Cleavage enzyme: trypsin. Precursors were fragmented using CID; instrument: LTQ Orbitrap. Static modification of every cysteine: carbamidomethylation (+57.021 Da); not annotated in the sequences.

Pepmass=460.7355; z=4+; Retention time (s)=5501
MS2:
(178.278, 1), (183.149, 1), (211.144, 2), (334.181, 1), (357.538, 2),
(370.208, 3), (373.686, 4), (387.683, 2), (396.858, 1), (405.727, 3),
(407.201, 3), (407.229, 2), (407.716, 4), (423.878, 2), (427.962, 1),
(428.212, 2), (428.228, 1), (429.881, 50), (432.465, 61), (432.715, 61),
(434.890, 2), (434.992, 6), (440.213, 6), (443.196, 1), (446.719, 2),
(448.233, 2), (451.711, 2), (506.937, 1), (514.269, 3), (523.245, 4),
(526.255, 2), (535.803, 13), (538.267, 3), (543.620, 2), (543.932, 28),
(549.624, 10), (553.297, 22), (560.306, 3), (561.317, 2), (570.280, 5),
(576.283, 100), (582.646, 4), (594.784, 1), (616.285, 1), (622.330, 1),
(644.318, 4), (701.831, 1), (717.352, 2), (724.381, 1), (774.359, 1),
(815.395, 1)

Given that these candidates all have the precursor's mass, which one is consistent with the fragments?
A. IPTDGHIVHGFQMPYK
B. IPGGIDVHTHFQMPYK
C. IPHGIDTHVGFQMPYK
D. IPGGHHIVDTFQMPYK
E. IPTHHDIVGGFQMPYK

Answer: B
The number of matched b and y ions is 10 for A, 17 for B, 10 for C, 10 for D and 11 for E.

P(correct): 99%
Assigned peaks: a2 at 183.149 | b2 at 211.144 | y9+++ at 396.858 | y6++ at 407.201 | y3 at 407.229 | y10+++ at 429.881 | y15++++ at 432.465 | y15++++ 13C at 432.715 | b12+++ at 434.890 | PGGID internal at 440.213 | b10++ at 514.269 | y8++ at 526.255 | y4 at 538.267 | y14+++ at 543.932 | b6 at 553.297 | y15+++ at 576.283 | y9++ at 594.784 | y10++ at 644.318 | y11++ at 701.831 | b13++ at 717.352 | y14++ at 815.395